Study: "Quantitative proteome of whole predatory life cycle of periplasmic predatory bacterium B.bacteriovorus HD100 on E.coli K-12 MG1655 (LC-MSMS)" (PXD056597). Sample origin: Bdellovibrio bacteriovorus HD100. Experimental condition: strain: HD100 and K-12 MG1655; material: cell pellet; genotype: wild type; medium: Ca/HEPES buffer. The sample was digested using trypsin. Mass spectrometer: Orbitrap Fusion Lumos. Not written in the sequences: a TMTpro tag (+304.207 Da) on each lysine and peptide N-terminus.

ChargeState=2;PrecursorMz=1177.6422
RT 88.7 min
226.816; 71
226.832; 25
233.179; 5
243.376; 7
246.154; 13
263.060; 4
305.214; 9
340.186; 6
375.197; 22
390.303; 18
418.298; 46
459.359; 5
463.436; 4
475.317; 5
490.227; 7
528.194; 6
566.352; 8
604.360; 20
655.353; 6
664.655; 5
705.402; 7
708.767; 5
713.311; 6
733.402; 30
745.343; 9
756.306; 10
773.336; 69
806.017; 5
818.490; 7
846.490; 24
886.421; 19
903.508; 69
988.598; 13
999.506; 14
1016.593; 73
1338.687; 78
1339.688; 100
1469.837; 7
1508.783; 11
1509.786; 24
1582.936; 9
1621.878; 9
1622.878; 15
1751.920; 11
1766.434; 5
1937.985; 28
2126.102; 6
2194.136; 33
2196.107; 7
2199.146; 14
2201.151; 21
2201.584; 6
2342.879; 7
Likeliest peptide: IGEELGIPIEIIPGEDEAR [99%]
Monoisotopic mass: 2353.2701 Da | Intensity explained: 68% | Bonds covered: 13 of 18 | From protein: Ppx/GppA phosphatase N-terminal domain-containing protein (Bd0061, Q6MRL6) | Taxon: Bdellovibrio bacteriovorus | Measured neutral mass: 2353.270 Da | Order not shown by the fragments: P8-E10, P13-E15, A18-R19
Peak annotations:
  246.154 y2
  375.197 y3
  490.227 y4
  773.336 y7
  886.421 y8
  999.506 y9
  1338.687 y12
  1508.783 y14
  1621.878 y15
  418.298 b1
  475.317 b2
  604.360 b3
  733.402 b4
  846.490 b5
  903.508 b6
  1016.593 b7
  756.306 y7-NH3
  390.303 a1
  705.402 a4
  818.490 a5
  988.598 a7
  340.186 int PIE
  528.194 int PGEDE
  566.352 int PIEII
  305.214 whole tag
  1339.688 y12 iso1
  1622.878 y15 iso1